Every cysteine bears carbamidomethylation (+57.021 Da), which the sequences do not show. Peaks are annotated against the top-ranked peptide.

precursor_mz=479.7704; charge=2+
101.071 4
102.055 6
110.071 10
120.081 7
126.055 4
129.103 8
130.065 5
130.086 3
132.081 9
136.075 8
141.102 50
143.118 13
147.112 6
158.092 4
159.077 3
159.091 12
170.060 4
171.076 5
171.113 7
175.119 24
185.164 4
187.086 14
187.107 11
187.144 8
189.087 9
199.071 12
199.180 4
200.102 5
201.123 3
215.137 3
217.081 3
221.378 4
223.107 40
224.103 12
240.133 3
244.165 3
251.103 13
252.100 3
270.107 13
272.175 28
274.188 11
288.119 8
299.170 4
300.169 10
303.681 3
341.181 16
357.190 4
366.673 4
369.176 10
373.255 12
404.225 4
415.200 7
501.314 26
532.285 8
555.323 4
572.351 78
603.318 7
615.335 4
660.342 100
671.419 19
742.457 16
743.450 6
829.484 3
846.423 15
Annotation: y1+ = 175.119; y2+ = 274.188; y3+ = 373.255; y4+ = 501.314; y5+ = 572.351; y6+ = 671.419; y7+ = 742.457; y8+ = 829.484; b2+ = 217.081; b3+ = 288.119; y1-NH3+ = 158.092; y5-NH3+ = 555.323; b2-H2O+ = 199.071; b3-H2O+ = 270.107; b4-H2O+ = 369.176; a1+ = 102.055; a2+ = 189.087; internal-VAQ = 299.170; imm Q = 101.071
Interpretation: ESAVAQVVR
Estimated probability: 0.99
Molecular formula: C40H71N13O14
Theoretical neutral mass: 957.5243 Da
Matched intensity: 34%
Bonds covered: 8 of 8
Order taken from the database: none
Probably mixed in: LWGAQTQR, charge 2, m/z 480.26; its peaks: b2+ = 300.169; b3+ = 357.190; y3+ = 404.225; y4+ = 532.285; y5+ = 603.318; y6+ = 660.342; y7+ = 846.423

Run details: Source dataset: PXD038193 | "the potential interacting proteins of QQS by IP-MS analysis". The sample is from Arabidopsis thaliana. Sample conditions: material: anthers; time: flower stage 12-15; genotype: wild type; extract: anti-FLAG immunoprecipitation. Proteolysis: trypsin. Acquisition: HCD on LTQ.